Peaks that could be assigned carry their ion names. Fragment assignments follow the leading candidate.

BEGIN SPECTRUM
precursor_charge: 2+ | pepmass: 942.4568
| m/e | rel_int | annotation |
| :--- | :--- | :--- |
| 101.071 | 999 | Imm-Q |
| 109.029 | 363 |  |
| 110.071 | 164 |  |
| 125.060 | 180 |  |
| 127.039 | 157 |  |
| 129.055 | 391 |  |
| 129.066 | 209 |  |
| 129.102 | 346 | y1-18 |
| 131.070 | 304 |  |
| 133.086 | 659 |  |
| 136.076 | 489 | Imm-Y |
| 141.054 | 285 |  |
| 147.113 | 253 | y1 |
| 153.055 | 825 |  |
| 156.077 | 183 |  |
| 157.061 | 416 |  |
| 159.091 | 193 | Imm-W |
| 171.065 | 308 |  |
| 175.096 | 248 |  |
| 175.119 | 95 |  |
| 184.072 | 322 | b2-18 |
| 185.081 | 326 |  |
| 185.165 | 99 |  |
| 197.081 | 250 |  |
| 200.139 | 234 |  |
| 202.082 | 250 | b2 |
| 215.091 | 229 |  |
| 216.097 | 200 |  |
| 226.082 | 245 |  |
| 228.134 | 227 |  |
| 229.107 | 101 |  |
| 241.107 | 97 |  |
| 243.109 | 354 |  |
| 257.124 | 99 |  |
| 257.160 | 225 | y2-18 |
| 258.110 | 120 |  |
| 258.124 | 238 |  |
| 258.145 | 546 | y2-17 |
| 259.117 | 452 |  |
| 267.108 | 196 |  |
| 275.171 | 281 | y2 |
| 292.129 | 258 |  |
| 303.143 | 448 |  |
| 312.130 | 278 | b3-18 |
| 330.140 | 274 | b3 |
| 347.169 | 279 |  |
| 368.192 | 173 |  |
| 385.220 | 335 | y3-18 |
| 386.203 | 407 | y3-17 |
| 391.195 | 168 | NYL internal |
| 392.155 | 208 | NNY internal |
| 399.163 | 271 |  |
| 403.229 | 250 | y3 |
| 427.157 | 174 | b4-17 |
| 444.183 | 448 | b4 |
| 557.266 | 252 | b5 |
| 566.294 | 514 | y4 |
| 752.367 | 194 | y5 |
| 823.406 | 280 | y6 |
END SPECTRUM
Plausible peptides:
* (+57.02)-GSQNINNYLAWYQQK: 0.75
Precursor neutral mass: 1882.899 Da

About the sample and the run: Species: Rattus norvegicus. Digestion protease: trypsin.